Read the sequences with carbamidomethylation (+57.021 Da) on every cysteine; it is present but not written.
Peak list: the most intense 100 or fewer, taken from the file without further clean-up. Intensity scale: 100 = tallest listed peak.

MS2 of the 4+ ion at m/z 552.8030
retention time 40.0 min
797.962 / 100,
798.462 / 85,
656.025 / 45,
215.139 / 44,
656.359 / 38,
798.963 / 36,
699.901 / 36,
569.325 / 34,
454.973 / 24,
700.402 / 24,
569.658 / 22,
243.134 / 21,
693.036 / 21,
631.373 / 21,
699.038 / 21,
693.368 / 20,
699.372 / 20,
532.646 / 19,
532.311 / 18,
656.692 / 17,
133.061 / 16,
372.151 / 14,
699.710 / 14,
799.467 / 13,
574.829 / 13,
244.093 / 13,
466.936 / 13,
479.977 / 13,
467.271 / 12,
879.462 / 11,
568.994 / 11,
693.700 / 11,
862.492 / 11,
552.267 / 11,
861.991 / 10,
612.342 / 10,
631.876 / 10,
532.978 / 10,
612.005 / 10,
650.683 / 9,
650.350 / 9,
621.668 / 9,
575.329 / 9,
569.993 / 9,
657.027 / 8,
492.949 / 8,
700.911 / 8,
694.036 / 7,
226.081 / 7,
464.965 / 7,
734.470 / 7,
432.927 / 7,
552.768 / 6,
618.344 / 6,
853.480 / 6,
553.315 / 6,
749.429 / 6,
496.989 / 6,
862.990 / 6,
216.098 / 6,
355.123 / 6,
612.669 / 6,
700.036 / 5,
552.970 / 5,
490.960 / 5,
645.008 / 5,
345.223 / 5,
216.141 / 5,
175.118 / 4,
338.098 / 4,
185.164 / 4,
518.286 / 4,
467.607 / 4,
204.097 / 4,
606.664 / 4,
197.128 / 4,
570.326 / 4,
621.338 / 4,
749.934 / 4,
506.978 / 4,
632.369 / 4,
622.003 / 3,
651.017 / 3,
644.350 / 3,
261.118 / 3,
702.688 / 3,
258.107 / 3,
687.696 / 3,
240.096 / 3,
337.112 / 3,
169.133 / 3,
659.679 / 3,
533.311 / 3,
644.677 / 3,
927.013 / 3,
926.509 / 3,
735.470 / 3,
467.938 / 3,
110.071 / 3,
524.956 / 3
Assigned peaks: 175.118 is y1 +R, 345.223 is y3 +GL, 879.462 is y9, 518.286 is y10(2+) +R, 574.829 is y11(2+) +L, 631.373 is y12(2+) +L, 699.901 is y13(2+) +H, 466.936 is y13(3+), 749.429 is y14(2+) +V, 797.962 is y15(2+) +P, 532.311 is y15(3+), 861.991 is y16(2+) +Q, 926.509 is y17(2+) +E, 656.025 is y18(3+) +N, 699.038 is y19(3+) +E, 243.134 is b2 +LE, 853.480 is y16-NH3(2+), 215.139 is a2, 169.133 is int. PV-CO, 197.128 is int. PV, 216.098 is int. EN-CO, 226.081 is int. EN-H2O, 240.096 is int. EQ-H2O, 244.093 is int. EN, 258.107 is int. EQ, 372.151 is int. NEQ, 110.071 is immonium H, 216.141 is a2 isotope, 467.271 is y13(3+) isotope, 467.607 is y13(3+) 2nd isotope, 467.938 is y13(3+) 3rd isotope, 532.646 is y15(3+) isotope, 532.978 is y15(3+) 2nd isotope, 533.311 is y15(3+) 3rd isotope, 575.329 is y11(2+) isotope, 631.876 is y12(2+) isotope, 656.359 is y18(3+) isotope, 656.692 is y18(3+) 2nd isotope, 657.027 is y18(3+) 3rd isotope, 699.372 is y19(3+) isotope, 699.710 is y19(3+) 2nd isotope, 700.402 is y13(2+) isotope, 749.934 is y14(2+) isotope, 798.462 is y15(2+) isotope, 798.963 is y15(2+) 2nd isotope, 799.467 is y15(2+) 3rd isotope, 862.492 is y16(2+) isotope, 862.990 is y16(2+) 2nd isotope, 927.013 is y17(2+) isotope
Call: LENEQPVHLLRPGPGPEGLR (confident, 99%)
Modified residues: none | Monoisotopic mass: 2207.1811 Da | Precursor error: +0.8 ppm | Source protein: NF-kappa-B inhibitor delta (NFKBID, Q8NI38) | Protein positions: 279-298 | Organism: Homo sapiens | Precursor neutral mass: 2207.183 Da

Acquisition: The material is from Homo sapiens. Note that fragmentation was by HCD.